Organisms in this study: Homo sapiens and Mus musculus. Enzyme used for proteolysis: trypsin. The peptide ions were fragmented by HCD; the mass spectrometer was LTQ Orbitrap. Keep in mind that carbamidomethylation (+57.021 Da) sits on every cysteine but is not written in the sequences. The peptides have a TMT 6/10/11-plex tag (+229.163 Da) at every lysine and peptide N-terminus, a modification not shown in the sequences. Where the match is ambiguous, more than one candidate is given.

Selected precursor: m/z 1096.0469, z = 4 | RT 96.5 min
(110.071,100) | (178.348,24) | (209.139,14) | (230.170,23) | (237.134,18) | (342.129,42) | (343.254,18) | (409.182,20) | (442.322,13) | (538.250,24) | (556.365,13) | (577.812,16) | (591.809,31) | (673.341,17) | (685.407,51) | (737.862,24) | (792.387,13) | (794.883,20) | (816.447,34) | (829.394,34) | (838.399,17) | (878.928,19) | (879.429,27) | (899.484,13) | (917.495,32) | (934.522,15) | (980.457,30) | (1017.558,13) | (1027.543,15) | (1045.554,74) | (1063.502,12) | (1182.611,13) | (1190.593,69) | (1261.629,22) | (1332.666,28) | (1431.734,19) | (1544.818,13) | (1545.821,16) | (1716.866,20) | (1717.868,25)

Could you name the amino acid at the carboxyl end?
Arginine (R).

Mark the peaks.
110.071: H immonium; 209.139: int VH-CO; 230.170: intact tag; 237.134: int VH; 342.129: int PED; 343.254: b1; 409.182: int HVGD; 442.322: b2; 556.365: b3; 591.809: b8++; 673.341: b9++; 685.407: b4; 737.862: b10++; 794.883: b11++; 816.447: b5; 829.394: b12-H2O++; 838.399: b12++; 878.928: b13-H2O++; 879.429: b13-H2O++ iso1; 899.484: b6-H2O; 917.495: b6; 980.457: y8; 1017.558: a7; 1027.543: b7-H2O; 1045.554: b7; 1182.611: b8; 1190.593: y10; 1261.629: y11; 1332.666: y12; 1431.734: y13; 1544.818: y14; 1545.821: y14 iso1; 1716.866: y16; 1717.868: y16 iso1

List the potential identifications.
LVNEMTQHYENSVPEDLTVHVGDIVAAPLPTNGSWYR [0.99]

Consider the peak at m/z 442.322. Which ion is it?
m/z 442.322 is due to b2, that is, the first 2 residues (LV), charge 1+.

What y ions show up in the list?
y8, y10, y11, y12, y13, y14 and y16.

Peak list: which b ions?
b1, b2, b3, b4, b5, b6, b7, b8, b9, b10, b11 and b12.